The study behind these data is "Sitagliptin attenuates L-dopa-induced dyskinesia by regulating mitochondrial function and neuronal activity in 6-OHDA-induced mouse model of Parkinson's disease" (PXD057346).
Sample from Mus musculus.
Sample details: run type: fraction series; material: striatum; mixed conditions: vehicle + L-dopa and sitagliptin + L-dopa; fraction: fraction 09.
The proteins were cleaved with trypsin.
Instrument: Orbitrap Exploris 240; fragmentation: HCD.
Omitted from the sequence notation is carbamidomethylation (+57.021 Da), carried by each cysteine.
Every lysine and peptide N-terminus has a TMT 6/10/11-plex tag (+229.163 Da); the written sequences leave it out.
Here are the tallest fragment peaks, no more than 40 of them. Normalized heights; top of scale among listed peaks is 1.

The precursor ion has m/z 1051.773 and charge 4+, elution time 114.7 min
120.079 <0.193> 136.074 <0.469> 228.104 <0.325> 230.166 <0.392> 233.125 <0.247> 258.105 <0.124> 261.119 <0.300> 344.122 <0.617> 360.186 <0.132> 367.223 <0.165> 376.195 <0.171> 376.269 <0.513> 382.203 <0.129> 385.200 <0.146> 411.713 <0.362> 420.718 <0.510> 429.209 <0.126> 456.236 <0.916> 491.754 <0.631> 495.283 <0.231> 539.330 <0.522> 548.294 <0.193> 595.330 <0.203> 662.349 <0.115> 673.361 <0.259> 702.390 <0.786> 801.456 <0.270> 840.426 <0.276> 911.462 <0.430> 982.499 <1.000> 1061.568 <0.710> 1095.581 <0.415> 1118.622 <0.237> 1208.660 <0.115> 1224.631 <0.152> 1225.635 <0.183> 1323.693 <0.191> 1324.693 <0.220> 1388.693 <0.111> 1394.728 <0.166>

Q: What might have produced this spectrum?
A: HLDSSAAAIIDAPMDIPGLNLSQQEYYPYVYYK, 0.99

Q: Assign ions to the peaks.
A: imm. Y 136.074, cleaved tag 230.166, internal YP-CO 233.125, internal QE 258.105, internal YP 261.119, internal PMD 344.122, internal PYV 360.186, b1 367.223, b5-H2O(2+) 376.195, y1 376.269, internal PGLN 382.203, b5(2+) 385.200, b6-H2O(2+) 411.713, b6(2+) 420.718, b7(2+) 456.236, b8(2+) 491.754, internal PGLNL 495.283, y2 539.330, b9(2+) 548.294, b3 595.330, b11(2+) 662.349, y3 702.390, y4 801.456, b6 840.426, b7 911.462, b8 982.499, y6 1061.568, b9 1095.581, b10 1208.660, y7 1224.631, y7+i 1225.635, b11 1323.693, b11+i 1324.693, b12 1394.728

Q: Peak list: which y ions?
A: y1, y2, y3, y4, y6 and y7.

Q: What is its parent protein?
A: V-type proton ATPase subunit C 1 (Atp6v1c1, Q9Z1G3), residues 341 to 373.

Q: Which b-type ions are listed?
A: b1, b3, b5, b6, b7, b8, b9, b10, b11 and b12.